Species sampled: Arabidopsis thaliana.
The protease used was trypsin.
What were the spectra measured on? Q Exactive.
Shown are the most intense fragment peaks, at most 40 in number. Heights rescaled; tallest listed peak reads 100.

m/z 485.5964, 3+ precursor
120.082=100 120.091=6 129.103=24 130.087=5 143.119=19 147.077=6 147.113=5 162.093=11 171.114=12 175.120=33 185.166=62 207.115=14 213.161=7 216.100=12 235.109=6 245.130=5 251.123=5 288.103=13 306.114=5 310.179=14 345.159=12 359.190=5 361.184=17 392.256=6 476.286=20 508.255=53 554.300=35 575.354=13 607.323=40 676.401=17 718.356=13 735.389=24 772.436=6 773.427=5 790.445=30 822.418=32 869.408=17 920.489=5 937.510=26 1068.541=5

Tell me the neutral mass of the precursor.
Evaluating 3 × (m/z − 1.00728) gives 1453.767 Da.

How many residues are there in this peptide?
It contains 13 residues.

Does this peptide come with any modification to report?
No, none to report.

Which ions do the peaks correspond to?
147.113 (y1); 476.286 (y4); 575.354 (y5); 676.401 (y6); 790.445 (y7); 937.510 (y8); 1068.541 (y9); 213.161 (b2); 129.103 (y1-H2O); 130.087 (y1-NH3); 772.436 (y7-H2O); 773.427 (y7-NH3); 920.489 (y8-NH3); 185.166 (a2); 216.100 (int(NT)); 288.103 (int(SSM-H2O)); 306.114 (int(SSM)); 120.082 (immonium F)

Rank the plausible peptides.
IVSSMFNTVSNKK (prob. 99%)

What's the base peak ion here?
Peak at m/z 120.082, assigned immonium F: the immonium ion of phenylalanine.

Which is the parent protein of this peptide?
UDP-glucose 6-dehydrogenase 3 (UGD3, Q9LF33), residues 314 to 326 (other genes whose proteins hold it: 2).

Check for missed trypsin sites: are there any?
Yes: after K12 (1 in all).